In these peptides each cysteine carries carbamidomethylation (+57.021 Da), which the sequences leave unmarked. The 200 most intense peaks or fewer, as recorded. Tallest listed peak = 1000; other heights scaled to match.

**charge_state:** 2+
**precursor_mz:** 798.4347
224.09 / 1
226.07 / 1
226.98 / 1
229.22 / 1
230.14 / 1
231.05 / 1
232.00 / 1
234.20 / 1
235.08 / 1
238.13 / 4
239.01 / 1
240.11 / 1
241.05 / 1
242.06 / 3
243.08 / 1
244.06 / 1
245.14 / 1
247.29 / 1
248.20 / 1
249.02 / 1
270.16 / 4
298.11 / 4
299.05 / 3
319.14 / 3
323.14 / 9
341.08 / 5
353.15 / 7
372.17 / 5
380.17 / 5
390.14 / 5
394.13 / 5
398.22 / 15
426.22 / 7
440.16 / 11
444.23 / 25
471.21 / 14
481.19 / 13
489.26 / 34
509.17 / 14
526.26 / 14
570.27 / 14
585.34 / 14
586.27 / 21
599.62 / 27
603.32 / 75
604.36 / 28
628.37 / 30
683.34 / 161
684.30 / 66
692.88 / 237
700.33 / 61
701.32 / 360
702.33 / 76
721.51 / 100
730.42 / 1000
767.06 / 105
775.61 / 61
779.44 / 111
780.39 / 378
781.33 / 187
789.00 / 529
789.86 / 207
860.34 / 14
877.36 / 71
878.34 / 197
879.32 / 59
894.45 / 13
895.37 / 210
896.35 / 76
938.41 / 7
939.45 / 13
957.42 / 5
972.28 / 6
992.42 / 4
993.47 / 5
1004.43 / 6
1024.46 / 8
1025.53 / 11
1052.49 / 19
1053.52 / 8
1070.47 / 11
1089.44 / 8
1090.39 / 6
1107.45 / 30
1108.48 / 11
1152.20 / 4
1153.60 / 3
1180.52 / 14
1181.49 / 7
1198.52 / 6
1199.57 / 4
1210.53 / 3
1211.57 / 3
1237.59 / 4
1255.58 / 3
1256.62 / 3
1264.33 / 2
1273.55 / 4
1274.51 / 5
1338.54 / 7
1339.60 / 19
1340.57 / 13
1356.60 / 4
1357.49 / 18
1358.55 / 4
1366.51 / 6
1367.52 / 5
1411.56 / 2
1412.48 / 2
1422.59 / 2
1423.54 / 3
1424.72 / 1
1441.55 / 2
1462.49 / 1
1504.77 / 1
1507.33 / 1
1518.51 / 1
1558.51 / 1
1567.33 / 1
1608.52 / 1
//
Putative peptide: VGR[+10.0083]R[+10.0083]PDQQLQGEGK[+8.0142] [near certain, 99%]
Mods: a heavy SILAC label on R3, a heavy SILAC label on R4 and a heavy SILAC label on K14 | Elemental formula: C46[13C]18H110N14[15N]10O22 | Explained intensity: 43% | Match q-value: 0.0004 | Protein: SERPINE1 mRNA-binding protein 1 (SERBP1, Q8NC51) | Residues: 109-122 | Organism: Homo sapiens | Neutral mass: 1594.855 Da
Peak assignments: precursor-18^2 = 789.00, b6 = 701.32, b12^2 = 692.88, y8 = 895.37, y8-17 = 878.34, b6-18 = 683.34, b13^2 = 721.51, y8+i = 896.35, b6+i = 702.33, y8-18 = 877.36, y8-17+i = 879.32, b4 = 489.26, y10 = 1107.45, b5 = 586.27, y10+i = 1108.48

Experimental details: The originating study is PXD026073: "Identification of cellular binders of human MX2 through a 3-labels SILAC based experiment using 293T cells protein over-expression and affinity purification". Sample species: Homo sapiens. Experimental condition: strain: 293T; material: cell lysate; extract: streptavidin affinity purification. Digestion was done with trypsin. Acquisition instrument: LTQ Orbitrap Velos. Low-resolution MS/MS; allow 0.5 m/z on fragment masses.